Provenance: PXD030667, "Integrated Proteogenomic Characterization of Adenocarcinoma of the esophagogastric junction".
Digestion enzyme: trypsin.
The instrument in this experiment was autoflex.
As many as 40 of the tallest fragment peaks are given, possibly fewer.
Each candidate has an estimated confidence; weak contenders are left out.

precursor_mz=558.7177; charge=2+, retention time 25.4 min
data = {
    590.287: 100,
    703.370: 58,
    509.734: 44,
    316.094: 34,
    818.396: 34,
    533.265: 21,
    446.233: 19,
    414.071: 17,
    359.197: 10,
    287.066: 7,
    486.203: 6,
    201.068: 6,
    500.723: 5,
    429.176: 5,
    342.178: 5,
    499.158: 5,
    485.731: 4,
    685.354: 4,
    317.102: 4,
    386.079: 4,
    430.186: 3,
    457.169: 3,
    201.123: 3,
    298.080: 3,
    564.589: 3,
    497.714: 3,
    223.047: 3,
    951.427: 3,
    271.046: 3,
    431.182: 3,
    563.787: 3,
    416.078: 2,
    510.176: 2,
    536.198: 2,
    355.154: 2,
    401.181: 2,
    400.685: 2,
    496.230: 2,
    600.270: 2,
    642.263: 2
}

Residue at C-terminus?
Arginine, i.e. R.

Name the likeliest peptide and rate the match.
S[Phospho]MDLGSSPSR
Certainty: high, 99%

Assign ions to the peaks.
446.23: y4, 533.27: y5, 590.29: y6, 703.37: y7, 818.40: y8, 414.07: b3, 342.18: y3-NH3, 685.35: y7-H2O, 201.07: b2-H3PO4, 316.09: b3-H3PO4, 429.18: b4-H3PO4, 486.20: b5-H3PO4, 386.08: a3, 509.73: precursor-H3PO4++

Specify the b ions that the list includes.
b3.

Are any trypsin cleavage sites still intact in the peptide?
No.

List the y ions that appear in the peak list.
y4, y5, y6, y7 and y8.